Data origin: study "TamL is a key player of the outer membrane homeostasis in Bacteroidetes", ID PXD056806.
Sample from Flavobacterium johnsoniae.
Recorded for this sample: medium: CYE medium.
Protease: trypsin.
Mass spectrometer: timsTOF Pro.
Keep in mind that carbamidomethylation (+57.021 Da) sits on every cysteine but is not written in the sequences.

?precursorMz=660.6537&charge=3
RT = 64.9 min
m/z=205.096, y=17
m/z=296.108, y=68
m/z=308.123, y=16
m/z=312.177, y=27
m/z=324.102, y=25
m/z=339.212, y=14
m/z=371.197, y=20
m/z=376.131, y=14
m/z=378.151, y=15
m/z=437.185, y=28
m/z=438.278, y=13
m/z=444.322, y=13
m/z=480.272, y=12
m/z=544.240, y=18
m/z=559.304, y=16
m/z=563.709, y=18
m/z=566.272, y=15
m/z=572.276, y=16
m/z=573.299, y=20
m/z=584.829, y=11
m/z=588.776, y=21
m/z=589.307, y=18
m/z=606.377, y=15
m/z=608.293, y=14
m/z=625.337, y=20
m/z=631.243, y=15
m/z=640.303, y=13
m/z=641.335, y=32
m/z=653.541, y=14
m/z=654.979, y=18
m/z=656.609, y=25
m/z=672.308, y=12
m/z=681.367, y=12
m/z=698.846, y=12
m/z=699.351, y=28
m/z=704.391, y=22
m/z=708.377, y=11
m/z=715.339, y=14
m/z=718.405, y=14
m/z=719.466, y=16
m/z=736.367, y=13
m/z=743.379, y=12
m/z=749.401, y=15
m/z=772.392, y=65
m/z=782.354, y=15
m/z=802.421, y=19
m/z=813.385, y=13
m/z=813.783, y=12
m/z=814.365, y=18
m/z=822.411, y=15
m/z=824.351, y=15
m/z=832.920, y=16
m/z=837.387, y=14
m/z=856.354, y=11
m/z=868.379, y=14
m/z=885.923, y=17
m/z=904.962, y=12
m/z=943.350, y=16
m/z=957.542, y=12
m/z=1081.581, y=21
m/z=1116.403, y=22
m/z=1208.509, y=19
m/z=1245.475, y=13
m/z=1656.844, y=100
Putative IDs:
#1 CYLFDNSSEEYKLIAK (prob. 0.90)
Formula: C89H134N20O29S
Calculated monoisotopic mass: 1978.9346 Da
Explained intensity: 30%
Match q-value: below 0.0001
Protein match: Predicted ABC-type ATPase (SAMN05444388_12332, A0A1M5W5T4)
Protein's organism: Flavobacterium johnsoniae
Observed mass: 1978.939 Da
What each peak is:
m/z=205.096, y=17, assignment=unassigned
m/z=296.108, y=68, assignment=a2
m/z=308.123, y=16, assignment=unassigned
m/z=312.177, y=27, assignment=unassigned
m/z=324.102, y=25, assignment=b2
m/z=339.212, y=14, assignment=unassigned
m/z=371.197, y=20, assignment=unassigned
m/z=376.131, y=14, assignment=unassigned
m/z=378.151, y=15, assignment=unassigned
m/z=437.185, y=28, assignment=b3
m/z=438.278, y=13, assignment=unassigned
m/z=444.322, y=13, assignment=y4
m/z=480.272, y=12, assignment=unassigned
m/z=544.240, y=18, assignment=unassigned
m/z=559.304, y=16, assignment=unassigned
m/z=563.709, y=18, assignment=unassigned
m/z=566.272, y=15, assignment=unassigned
m/z=572.276, y=16, assignment=unassigned
m/z=573.299, y=20, assignment=unassigned
m/z=584.829, y=11, assignment=unassigned
m/z=588.776, y=21, assignment=unassigned
m/z=589.307, y=18, assignment=unassigned
m/z=606.377, y=15, assignment=unassigned
m/z=608.293, y=14, assignment=unassigned
m/z=625.337, y=20, assignment=unassigned
m/z=631.243, y=15, assignment=unassigned
m/z=640.303, y=13, assignment=unassigned
m/z=641.335, y=32, assignment=y11(2+)
m/z=653.541, y=14, assignment=unassigned
m/z=654.979, y=18, assignment=precursor-NH3(3+)
m/z=656.609, y=25, assignment=unassigned
m/z=672.308, y=12, assignment=unassigned
m/z=681.367, y=12, assignment=unassigned
m/z=698.846, y=12, assignment=y12(2+)
m/z=699.351, y=28, assignment=unassigned
m/z=704.391, y=22, assignment=unassigned
m/z=708.377, y=11, assignment=unassigned
m/z=715.339, y=14, assignment=unassigned
m/z=718.405, y=14, assignment=unassigned
m/z=719.466, y=16, assignment=unassigned
m/z=736.367, y=13, assignment=unassigned
m/z=743.379, y=12, assignment=unassigned
m/z=749.401, y=15, assignment=unassigned
m/z=772.392, y=65, assignment=y13(2+)
m/z=782.354, y=15, assignment=unassigned
m/z=802.421, y=19, assignment=unassigned
m/z=813.385, y=13, assignment=unassigned
m/z=813.783, y=12, assignment=unassigned
m/z=814.365, y=18, assignment=unassigned
m/z=822.411, y=15, assignment=unassigned
m/z=824.351, y=15, assignment=unassigned
m/z=832.920, y=16, assignment=unassigned
m/z=837.387, y=14, assignment=unassigned
m/z=856.354, y=11, assignment=unassigned
m/z=868.379, y=14, assignment=unassigned
m/z=885.923, y=17, assignment=unassigned
m/z=904.962, y=12, assignment=unassigned
m/z=943.350, y=16, assignment=unassigned
m/z=957.542, y=12, assignment=unassigned
m/z=1081.581, y=21, assignment=unassigned
m/z=1116.403, y=22, assignment=unassigned
m/z=1208.509, y=19, assignment=unassigned
m/z=1245.475, y=13, assignment=b10
m/z=1656.844, y=100, assignment=y14